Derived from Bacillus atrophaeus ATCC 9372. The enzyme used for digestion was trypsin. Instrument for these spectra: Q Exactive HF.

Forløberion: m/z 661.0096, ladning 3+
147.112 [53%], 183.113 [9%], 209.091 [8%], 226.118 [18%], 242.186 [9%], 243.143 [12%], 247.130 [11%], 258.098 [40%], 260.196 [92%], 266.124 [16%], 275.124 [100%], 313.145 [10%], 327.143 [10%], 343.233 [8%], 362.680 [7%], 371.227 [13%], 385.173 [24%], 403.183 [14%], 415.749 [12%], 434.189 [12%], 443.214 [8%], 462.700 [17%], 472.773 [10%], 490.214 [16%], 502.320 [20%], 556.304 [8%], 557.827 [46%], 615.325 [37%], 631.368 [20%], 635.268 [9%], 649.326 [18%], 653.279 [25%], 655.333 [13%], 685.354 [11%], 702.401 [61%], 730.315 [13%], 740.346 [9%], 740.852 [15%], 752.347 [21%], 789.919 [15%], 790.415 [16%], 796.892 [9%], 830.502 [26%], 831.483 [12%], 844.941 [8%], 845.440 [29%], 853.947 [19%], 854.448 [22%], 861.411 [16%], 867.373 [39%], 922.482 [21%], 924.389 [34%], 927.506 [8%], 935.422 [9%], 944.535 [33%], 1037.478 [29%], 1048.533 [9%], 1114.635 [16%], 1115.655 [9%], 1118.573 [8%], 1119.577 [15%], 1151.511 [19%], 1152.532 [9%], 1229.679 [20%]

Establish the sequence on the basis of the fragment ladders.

The precursor appears at m/z 661.0096 with charge 3+; its neutral mass is 1980.007 Da.

The y ions, taken from the C-terminus, build up from water plus a proton (19.018):
y1 147.112: +128.094 = K
y2 260.196: +113.084 = L/I
y4 502.320: +242.124 = a mass that would fit E + L/I, or K + N
y5 631.368: +129.048 = E
y6 702.401: +71.033 = A
y7 830.502: +128.101 = K
y8 944.535: +114.033 = N
y10 1114.635: +170.100 = a mass that would fit A + V, or G + L/I
y11 1229.679: +115.044 = D
From the last y ion up to MH+: 751.34 = an open gap

Reading the b ions from the N-terminus, with a proton (1.007) as the start:
b2 275.124: +274.117 = a mass that would fit H + H
b3 403.183: +128.059 = Q
b4 490.214: +87.031 = S
b5 653.279: +163.065 = Y
b6 752.347: +99.068 = V
b7 867.373: +115.026 = D
b8 924.389: +57.016 = G
b9 1037.478: +113.089 = L/I
b10 1151.511: +114.033 = N

Putting the steps together: [274.117]QSYVDGLNKAE[242.124]LK. This is not a full sequence. Each L may be isoleucine.

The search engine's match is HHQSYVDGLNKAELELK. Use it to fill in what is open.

The gap of 274.117 is HH, calculated 274.118.
The gap of 242.124 is LE, calculated 242.127.
Peptide mass: 1980.006 Da (calculated).

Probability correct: 0.99
Peak identities:
- y1, 147.112
- y2, 260.196
- y4, 502.320
- y5, 631.368
- y6, 702.401
- y7, 830.502
- y7^2, 415.749
- y8, 944.535
- y8^2, 472.773
- y10, 1114.635
- y10^2, 557.827
- y11, 1229.679
- y14^2, 789.919
- y15^2, 853.947
- y16^2, 922.482
- y16^3, 615.325
- b2, 275.124
- b3, 403.183
- b4, 490.214
- b5, 653.279
- b5^2, 327.143
- b6, 752.347
- b7, 867.373
- b7^2, 434.189
- b8, 924.389
- b8^2, 462.700
- b9, 1037.478
- b10, 1151.511
- b13^2, 740.346
- b14^2, 796.892
- b15^2, 861.411
- y2-H2O, 242.186
- y3-H2O, 371.227
- y8-NH3, 927.506
- y15-H2O^2, 844.941
- y15-NH3^2, 845.440
- b3-H2O, 385.173
- b5-H2O, 635.268
- a2, 247.130
- p-NH3^3, 655.333
- NK internal, 243.143
- HQ internal, 266.124
- AELE internal, 443.214
- b13^2+i, 740.852
- y14^2+i, 790.415
- y15^2+i, 854.448